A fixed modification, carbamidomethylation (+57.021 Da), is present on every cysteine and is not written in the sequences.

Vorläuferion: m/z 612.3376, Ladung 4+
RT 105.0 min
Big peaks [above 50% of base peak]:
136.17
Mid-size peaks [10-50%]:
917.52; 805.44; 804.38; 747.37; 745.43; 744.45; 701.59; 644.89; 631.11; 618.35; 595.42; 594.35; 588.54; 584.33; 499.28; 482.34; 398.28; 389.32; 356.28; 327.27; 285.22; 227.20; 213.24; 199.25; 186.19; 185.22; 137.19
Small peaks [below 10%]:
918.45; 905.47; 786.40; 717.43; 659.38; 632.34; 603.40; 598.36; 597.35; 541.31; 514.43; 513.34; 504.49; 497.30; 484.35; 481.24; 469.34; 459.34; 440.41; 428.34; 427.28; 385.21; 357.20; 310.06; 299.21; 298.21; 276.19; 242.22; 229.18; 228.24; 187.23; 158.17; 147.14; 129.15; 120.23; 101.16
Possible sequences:
  LVNAVQQDVHAILQLGETQIEK (very high)
Mods: none; Theoretical neutral mass: 2445.3227 Da; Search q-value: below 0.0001; Measured neutral mass: 2445.321 Da; Order taken from the database: L1-V2, Q6-A11, T18-Q19
Fragment ions: 147.14 y1, 276.19 y2, 389.32 y3, 618.35 y5, 747.37 y6, 804.38 y7, 917.52 y8, 459.34 y8++, 745.43 y20+++, 213.24 b2, 327.27 b3, 398.28 b4, 497.30 b5, 588.54 b11++, 644.89 b12++, 701.59 b13++, 129.15 y1-H2O, 499.28 y4-H2O, 786.40 y7-H2O, 185.22 a2, 469.34 a5, 597.35 a6, 805.44 y7 M+1, 918.45 y8 M+1

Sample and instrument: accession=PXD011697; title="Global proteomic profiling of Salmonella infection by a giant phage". Biological source: Salmonella phage SPN3US. Experimental condition: material: cells; medium: M9CA medium with glucose. Enzyme: trypsin. Acquired on Orbitrap Fusion Lumos. Fragments were measured at unit resolution, so match them within 0.5 m/z.